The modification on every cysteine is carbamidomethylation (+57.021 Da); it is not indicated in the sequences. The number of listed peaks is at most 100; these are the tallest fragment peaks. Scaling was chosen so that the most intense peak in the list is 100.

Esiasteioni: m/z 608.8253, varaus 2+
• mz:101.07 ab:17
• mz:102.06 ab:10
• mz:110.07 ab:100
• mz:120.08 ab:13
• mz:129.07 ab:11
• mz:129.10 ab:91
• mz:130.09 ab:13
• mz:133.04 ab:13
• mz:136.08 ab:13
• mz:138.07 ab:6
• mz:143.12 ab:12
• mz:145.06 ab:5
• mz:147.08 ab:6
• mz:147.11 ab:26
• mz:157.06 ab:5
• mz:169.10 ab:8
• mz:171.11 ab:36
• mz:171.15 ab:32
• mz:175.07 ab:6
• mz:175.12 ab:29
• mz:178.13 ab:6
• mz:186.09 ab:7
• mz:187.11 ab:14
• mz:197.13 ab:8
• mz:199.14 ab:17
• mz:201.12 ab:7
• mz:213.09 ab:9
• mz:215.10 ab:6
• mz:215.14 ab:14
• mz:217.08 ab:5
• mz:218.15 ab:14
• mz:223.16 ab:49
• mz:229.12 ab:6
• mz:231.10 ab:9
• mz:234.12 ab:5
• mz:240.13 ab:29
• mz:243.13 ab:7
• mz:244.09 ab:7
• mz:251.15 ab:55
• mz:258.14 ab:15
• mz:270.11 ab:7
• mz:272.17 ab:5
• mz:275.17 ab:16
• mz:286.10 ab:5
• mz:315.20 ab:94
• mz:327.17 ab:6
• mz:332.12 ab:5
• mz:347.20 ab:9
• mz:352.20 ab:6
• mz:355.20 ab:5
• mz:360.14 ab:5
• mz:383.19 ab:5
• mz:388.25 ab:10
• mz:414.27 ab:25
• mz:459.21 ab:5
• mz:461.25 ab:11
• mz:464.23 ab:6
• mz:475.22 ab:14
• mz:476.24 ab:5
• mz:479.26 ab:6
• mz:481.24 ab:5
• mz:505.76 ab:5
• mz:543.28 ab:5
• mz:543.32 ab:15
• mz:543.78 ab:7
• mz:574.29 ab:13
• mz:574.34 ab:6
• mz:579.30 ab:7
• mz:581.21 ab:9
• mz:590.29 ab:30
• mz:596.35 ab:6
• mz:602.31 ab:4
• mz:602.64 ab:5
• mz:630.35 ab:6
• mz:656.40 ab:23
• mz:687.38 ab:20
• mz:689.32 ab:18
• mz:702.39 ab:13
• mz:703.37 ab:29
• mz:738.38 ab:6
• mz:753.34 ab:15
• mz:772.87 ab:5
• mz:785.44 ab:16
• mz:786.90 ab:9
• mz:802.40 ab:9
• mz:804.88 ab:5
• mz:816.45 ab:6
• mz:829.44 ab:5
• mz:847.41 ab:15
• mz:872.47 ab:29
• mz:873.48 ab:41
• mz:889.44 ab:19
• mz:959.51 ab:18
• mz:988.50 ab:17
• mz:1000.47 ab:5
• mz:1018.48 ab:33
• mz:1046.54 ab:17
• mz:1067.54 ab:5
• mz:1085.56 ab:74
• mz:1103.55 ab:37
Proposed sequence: LGSSSEIEVPAK (99%)
PTMs: none; Formula: C52H89N13O20; Theoretical neutral mass: 1215.6347 Da; Matched intensity: 39%; Protein match: MICOS complex subunit MIC27 (APOOL, Q6UXV4); Order taken from the database: none
Peak annotations: y1 (147.11); y2 (218.15); y3 (315.20); y4 (414.27); y5 (543.32); y6 (656.40); y7 (785.44); y8 (872.47); y9 (959.51); y10 (1046.54); y11 (1103.55); b2 (171.11); b3 (258.14); y1-H2O (129.10); y1-NH3 (130.09); y2-NH3 (201.12); y11-H2O (1085.56); y11-H2O 2+ (543.28); b3-H2O (240.13); b4-H2O (327.17); a2 (143.12); internal SEIE (459.21); imm(E) (102.06)
Likely co-fragmented peptide: VVESLDVGQDR [z=2] - y1 (175.12); b2 (199.14); y4 (475.22); y5 (574.29); y6 (689.32); y7 (802.40); y8 (889.44); y9 (1018.48)

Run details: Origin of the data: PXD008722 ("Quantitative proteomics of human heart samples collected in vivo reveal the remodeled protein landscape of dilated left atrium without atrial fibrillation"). The biological source of the sample is Homo sapiens. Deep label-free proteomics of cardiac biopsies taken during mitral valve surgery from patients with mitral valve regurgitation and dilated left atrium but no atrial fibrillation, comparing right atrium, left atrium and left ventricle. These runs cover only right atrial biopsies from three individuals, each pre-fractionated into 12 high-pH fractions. Recorded for this sample: material: right atrium biopsy; clinical group: mitral valve regurgitation; fraction: 8. The digesting enzyme was trypsin. Peptides were fragmented with HCD and the spectra were recorded on Q Exactive.